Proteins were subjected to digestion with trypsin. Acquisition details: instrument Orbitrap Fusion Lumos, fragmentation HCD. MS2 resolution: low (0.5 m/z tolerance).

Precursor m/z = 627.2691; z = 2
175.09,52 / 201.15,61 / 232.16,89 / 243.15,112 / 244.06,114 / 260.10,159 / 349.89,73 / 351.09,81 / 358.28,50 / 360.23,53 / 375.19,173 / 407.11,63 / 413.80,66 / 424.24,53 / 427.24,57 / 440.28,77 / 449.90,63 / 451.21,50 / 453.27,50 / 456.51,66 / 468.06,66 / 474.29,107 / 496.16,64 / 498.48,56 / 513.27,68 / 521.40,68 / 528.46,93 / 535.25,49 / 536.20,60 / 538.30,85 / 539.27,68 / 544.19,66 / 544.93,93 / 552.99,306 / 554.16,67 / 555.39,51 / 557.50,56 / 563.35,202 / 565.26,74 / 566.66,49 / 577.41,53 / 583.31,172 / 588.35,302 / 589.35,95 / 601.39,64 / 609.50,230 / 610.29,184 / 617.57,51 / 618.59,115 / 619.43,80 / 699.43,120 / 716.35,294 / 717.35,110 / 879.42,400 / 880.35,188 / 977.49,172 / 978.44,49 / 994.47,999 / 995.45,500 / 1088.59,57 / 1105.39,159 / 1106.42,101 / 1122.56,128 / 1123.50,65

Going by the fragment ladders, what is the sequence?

The precursor appears at m/z 627.2691 with charge 2+; its neutral mass is 1252.524 Da.

y ladder, starting at 19.018 for water plus a proton, read from the C-terminus:
y1 175.09: +156.07 = R
y3 360.23: +185.14 = a gap, perhaps A + N, or G + K/Q
y4 474.29: +114.06 = N
y5 588.35: +114.06 = N
y6 716.35: +128.00 = K/Q
y7 879.42: +163.07 = Y
y8 994.47: +115.05 = D
y9 1122.56: +128.09 = K/Q
Subtracting the last y ion from MH+: 130.97 = M

From the N-terminus, the b series, with one proton (1.007) as its origin:
b2 260.10: +259.09 = a gap, perhaps C + R, or K/Q + M
b3 375.19: +115.09 = D
b4 538.30: +163.11 = Y

Together the steps give M(K/Q)DY(K/Q)NN[185.14 Da]R, with each open stretch written as its mass.

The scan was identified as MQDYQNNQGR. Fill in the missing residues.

QG weighs 185.080, for the gap of 185.14.
The peptide's calculated mass is 1252.525 Da.

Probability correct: 99%
What each peak is: 175.09: y(1)+; 232.16: y(2)+ or a(2)+; 243.15: b(2)-NH3+; 260.10: b(2)+; 358.28: b(3)-NH3+; 360.23: y(3)+; 375.19: b(3)+; 440.28: y(7)++; 474.29: y(4)+; 538.30: b(4)+; 552.99: y(9)-H2O++; 588.35: y(5)+; 589.35: y(5)+ M+1; 618.59: parent-H2O++; 699.43: y(6)-NH3+; 716.35: y(6)+; 717.35: y(6)+ M+1; 879.42: y(7)+; 880.35: y(7)+ M+1; 977.49: y(8)-NH3+; 978.44: y(8)-NH3+ M+1; 994.47: y(8)+; 995.45: y(8)+ M+1; 1122.56: y(9)+; 1123.50: y(9)+ M+1